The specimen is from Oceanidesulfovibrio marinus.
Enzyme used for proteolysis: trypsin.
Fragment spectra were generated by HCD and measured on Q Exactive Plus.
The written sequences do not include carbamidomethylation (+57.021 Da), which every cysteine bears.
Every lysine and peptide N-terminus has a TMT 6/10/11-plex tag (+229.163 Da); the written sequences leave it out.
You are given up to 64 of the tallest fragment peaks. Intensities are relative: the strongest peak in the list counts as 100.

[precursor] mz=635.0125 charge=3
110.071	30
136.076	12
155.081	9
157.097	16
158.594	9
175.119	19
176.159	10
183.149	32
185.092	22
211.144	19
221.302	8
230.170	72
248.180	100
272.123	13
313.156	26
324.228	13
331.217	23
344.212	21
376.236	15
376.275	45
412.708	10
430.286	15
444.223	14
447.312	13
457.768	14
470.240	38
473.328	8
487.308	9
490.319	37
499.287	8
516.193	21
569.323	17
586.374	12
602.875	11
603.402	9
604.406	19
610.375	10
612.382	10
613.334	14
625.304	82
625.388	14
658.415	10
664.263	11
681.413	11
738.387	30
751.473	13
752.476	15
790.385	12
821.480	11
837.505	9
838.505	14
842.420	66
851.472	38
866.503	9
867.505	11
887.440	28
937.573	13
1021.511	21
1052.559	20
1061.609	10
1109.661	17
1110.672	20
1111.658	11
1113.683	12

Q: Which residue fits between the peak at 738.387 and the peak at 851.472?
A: A gap of 113.085 fits leucine or isoleucine (L/I), residue mass 113.084.

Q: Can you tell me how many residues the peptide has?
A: The peptide has 15 residues.

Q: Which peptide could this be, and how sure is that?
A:
1) NPQTGDPIIIPEHSR, probability 99%

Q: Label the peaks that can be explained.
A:
175.119 → y1
625.304 → y5
313.156 → y5²⁺
738.387 → y6
851.472 → y7
1061.609 → y9
344.212 → b1
569.323 → b3
842.420 → b6
1052.559 → b8
324.228 → internal PII
110.071 → imm H
230.170 → intact tag